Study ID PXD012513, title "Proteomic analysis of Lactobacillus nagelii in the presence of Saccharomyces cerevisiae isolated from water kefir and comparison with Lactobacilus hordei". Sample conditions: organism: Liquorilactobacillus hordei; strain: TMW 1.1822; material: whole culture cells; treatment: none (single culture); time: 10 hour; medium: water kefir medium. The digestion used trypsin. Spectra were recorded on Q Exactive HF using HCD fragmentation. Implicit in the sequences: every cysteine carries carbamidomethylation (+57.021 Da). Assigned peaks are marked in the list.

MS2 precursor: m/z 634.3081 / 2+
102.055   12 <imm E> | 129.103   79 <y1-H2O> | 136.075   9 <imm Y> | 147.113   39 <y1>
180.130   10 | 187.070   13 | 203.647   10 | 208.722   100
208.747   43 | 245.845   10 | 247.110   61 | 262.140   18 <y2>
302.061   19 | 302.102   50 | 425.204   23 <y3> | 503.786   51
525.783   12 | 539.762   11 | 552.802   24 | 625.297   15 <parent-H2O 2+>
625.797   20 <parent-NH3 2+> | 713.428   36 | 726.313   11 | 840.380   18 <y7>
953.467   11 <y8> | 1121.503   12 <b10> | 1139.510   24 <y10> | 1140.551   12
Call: KGELSQAEYDK [90%]
Modified residues: none
Formula: C54H86N14O21
Calculated mass: 1266.6092 Da
Error: -6.0 ppm
Intensity explained: 37%
Cleavages seen: 6 of 10